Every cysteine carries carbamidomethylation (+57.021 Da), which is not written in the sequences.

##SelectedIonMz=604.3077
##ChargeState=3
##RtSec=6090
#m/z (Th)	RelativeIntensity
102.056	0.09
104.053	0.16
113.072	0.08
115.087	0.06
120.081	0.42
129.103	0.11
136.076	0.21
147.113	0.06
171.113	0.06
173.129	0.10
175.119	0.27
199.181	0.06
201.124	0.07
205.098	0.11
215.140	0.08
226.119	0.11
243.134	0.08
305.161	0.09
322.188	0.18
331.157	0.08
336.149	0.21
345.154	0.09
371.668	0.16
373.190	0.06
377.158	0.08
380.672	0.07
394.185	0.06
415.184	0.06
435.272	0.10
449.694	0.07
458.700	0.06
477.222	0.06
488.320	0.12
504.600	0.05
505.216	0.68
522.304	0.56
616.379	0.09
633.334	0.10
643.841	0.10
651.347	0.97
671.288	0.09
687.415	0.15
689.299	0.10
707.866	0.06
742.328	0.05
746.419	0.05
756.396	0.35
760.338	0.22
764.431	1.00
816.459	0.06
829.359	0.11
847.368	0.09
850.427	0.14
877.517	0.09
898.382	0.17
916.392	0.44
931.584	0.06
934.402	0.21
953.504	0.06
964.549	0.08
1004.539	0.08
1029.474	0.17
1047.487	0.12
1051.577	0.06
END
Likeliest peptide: (-17.03)-QQHQPSASSILESLFR, probability 99%
Mods: cyclisation to pyroglutamate on the N-terminus
Molecular formula: C79H123N23O26
Monoisotopic mass: 1809.9010 Da
Matched intensity: 75%
Organism: Homo sapiens
Precursor neutral mass: 1809.901 Da
Ion assignments:
102.056 → immonium E
120.081 → immonium F
173.129 → internal SI-CO
175.119 → y1
201.124 → internal SI
215.140 → internal LE-CO
226.119 → internal QP
243.134 → internal LE
305.161 → y2-NH3
322.188 → y2
336.149 → b6-H2O++
345.154 → b6++
371.668 → b7-H2O++
377.158 → b3
380.672 → b7++
394.185 → internal QHQ
415.184 → b8-H2O++
435.272 → y3
458.700 → b9-H2O++
477.222 → a4
505.216 → b4
522.304 → y4
633.334 → y5-H2O
651.347 → y5
671.288 → b6-H2O
689.299 → b6
742.328 → b7-H2O
746.419 → y6-H2O
760.338 → b7
764.431 → y6
829.359 → b8-H2O
847.368 → b8
877.517 → y7
916.392 → b9-H2O
934.402 → b9
964.549 → y8
1029.474 → b10-H2O
1047.487 → b10
1051.577 → y9

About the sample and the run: The sample originates from Homo sapiens. Sample details: material: kidney tissue; method: LC-MS/MS, Q Exactive HF. For digestion, trypsin was used. The spectra were recorded with HCD fragmentation.